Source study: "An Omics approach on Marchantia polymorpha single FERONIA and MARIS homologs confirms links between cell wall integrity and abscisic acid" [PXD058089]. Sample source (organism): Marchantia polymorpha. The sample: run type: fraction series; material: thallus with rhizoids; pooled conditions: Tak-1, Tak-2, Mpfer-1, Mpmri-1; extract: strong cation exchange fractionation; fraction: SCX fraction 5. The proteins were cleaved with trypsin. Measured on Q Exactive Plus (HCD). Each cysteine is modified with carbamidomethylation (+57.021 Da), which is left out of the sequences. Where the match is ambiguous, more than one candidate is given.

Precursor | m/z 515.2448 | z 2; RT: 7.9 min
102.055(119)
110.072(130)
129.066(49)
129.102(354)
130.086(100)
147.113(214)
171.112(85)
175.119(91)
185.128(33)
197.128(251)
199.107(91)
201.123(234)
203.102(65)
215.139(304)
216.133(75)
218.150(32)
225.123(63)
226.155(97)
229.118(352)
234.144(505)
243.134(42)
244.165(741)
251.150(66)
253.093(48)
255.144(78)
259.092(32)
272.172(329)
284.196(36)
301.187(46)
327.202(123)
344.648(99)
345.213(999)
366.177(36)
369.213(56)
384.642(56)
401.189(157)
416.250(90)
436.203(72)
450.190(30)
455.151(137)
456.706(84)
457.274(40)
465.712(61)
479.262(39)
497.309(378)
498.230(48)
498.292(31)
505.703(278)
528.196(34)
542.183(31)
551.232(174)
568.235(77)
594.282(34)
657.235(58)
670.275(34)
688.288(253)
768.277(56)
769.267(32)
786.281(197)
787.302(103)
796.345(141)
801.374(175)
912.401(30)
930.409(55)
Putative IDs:
1. VEIHDSDSK: 99%
Modified residues: none | Molecular formula: C42H68N12O18 | Error: -2.3 ppm | Neutral mass: 1028.475 Da | Residues whose order the peaks leave open: S6-D7
Ions assigned: 147.113 -> y1 | 234.144 -> y2 | 436.203 -> y4 | 551.232 -> y5 | 688.288 -> y6 | 344.648 -> y6++ | 801.374 -> y7 | 401.189 -> y7++ | 930.409 -> y8 | 465.712 -> y8++ | 229.118 -> b2 | 479.262 -> b4 | 594.282 -> b5 | 796.345 -> b7 | 129.102 -> y1-H2O | 130.086 -> y1-NH3 | 216.133 -> y2-H2O | 670.275 -> y6-H2O | 912.401 -> y8-H2O | 456.706 -> y8-H2O++ | 201.123 -> a2 | 366.177 -> int(IHD) | 455.151 -> int(HDSD) | 102.055 -> imm E | 110.072 -> imm H